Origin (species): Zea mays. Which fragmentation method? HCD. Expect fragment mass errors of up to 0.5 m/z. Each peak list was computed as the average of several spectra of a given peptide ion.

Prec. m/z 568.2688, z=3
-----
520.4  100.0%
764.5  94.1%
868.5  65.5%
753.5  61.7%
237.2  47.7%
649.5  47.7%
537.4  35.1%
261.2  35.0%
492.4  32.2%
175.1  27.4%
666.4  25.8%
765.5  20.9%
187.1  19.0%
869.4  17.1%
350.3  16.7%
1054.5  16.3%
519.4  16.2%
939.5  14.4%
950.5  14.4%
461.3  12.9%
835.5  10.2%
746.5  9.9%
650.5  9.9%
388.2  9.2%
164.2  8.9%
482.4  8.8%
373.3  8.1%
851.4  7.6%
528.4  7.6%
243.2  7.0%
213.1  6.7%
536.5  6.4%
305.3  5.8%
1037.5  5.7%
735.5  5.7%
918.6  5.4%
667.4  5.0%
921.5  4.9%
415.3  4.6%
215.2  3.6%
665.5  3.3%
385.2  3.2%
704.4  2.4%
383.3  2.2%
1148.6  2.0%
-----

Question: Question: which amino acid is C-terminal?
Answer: Lysine, written K.

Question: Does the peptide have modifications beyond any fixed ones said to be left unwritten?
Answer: No modification to report.

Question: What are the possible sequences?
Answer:
  HVLGLEDADSEEFNK 99%

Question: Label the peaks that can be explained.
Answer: y2 = 261.2, y4 = 537.4, y5 = 666.4, y6 = 753.5, y7 = 868.5, y8 = 939.5, y9 = 1054.5, b2 = 237.2, b3 = 350.3, b5 = 520.4, b6 = 649.5, b7 = 764.5, b8 = 835.5, b9 = 950.5, y2-H2O = 243.2, y6-H2O = 735.5, y7-NH3 = 851.4, y8-H2O = 921.5, y8-H2O++ = 461.3, b7-H2O = 746.5, b11-H2O = 1148.6, a5 = 492.4, b6 isotope = 650.5, y5 isotope = 667.4, b7 isotope = 765.5, y7 isotope = 869.4